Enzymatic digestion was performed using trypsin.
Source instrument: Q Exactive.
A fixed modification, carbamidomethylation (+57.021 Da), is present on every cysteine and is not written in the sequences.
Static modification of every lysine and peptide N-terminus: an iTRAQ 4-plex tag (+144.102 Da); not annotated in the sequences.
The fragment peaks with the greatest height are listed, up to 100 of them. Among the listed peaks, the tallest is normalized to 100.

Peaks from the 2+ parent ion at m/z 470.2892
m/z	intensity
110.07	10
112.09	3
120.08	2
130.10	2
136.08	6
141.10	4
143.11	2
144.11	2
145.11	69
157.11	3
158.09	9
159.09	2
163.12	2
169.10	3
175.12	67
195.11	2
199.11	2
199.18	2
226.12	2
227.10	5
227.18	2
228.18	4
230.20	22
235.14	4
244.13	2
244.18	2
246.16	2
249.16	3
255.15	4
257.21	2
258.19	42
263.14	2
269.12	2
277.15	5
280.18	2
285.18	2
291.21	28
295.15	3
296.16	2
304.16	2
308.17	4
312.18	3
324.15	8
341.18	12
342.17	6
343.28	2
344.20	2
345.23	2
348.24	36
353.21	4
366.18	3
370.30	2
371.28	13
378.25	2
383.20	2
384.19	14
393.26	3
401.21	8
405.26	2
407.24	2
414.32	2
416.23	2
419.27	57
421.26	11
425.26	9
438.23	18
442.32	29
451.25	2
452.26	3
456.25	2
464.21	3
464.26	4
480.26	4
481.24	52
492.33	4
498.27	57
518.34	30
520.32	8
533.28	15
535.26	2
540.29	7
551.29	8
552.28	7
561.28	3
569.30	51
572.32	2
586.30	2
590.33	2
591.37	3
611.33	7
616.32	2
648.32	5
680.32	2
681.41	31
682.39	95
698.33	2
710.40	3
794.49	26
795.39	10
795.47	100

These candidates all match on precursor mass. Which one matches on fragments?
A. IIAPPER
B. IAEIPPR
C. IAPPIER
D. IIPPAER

Choice A (IIAPPER).

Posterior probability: 0.99
Peak identities: {"112.09": "imm. R-NH3", "141.10": "int(AP-CO)", "145.11": "intact tag", "157.11": "y_1-H2O", "158.09": "y_1-NH3", "169.10": "int(AP)", "175.12": "y_1", "195.11": "int(PP)", "199.11": "int(PE-CO)", "227.10": "int(PE)", "230.20": "a_1", "258.19": "b_1", "304.16": "y_2", "324.15": "int(PPE)", "343.28": "a_2", "371.28": "b_2", "383.20": "y_3-H2O", "384.19": "y_3-NH3", "401.21": "y_3", "414.32": "a_3", "442.32": "b_3", "480.26": "y_4-H2O", "481.24": "y_4-NH3", "498.27": "y_4", "551.29": "y_5-H2O", "552.28": "y_5-NH3", "569.30": "y_5", "682.39": "y_6"}